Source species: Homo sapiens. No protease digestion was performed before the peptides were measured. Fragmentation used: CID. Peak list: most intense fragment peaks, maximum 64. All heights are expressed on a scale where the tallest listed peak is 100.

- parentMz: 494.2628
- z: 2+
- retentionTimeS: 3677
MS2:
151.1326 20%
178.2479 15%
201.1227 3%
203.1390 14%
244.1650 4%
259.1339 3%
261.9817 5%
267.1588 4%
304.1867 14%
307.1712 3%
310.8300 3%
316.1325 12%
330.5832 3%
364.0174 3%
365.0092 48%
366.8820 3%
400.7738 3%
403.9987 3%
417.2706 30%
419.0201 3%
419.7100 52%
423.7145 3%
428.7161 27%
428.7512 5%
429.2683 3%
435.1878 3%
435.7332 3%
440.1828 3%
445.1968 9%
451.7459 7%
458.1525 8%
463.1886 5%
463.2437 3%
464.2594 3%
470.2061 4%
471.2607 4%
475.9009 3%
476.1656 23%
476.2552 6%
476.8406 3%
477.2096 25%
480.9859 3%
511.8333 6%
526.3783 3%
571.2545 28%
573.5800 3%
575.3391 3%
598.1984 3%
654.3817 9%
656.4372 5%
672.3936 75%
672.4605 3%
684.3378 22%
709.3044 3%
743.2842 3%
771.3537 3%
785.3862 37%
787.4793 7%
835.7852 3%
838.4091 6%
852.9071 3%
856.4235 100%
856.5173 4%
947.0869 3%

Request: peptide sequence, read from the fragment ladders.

The precursor at m/z 494.2628, charge 2+, has a neutral mass of 986.511 Da.

For the y series, read from the C-terminus and start from water plus a proton (19.018):
y2 203.1390: +184.1212 = a gap that fits A + L/I (order open)
y3 304.1867: +101.0477 = T
y4 417.2706: +113.0839 = L/I
y6 575.3391: +158.0685 = a gap that fits A + S, or G + T (order open)
y7 672.3936: +97.0545 = P
From the final y ion to the full peptide (MH+): 315.12 = a gap that fits E + W (order open)

The b ions, taken from the N-terminus, build up from a proton (1.007):
b 316.1325: +315.1252 = a gap that fits E + W (order open)
b 470.2061: +154.0736 = a gap that fits G + P (order open)
b 571.2545: +101.0484 = T
b 684.3378: +113.0833 = L/I
b 785.3862: +101.0484 = T
b 856.4235: +71.0373 = A
Taking water and the last b ion from MH+ leaves 113.08 = L/I

From b 470.2061, y 575.3391 and the neutral mass: 57.02 = G

Reading, N- to C-terminus: (315.1252 Da)PGTLTAL (unresolved stretches are given as masses). Leu and Ile weigh the same, so both are written L.

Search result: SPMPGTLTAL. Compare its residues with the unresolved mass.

The gap of 315.1252 is SPM, calculated 315.125.
Peptide mass: 986.511 Da (calculated).

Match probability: 99%
Annotation: 203.1390: y2, 304.1867: y3, 316.1325: b3, 417.2706: y4, 470.2061: b5, 571.2545: b6, 575.3391: y6, 654.3817: y7-H2O, 672.3936: y7, 684.3378: b7, 785.3862: b8, 838.4091: b9-H2O, 856.4235: b9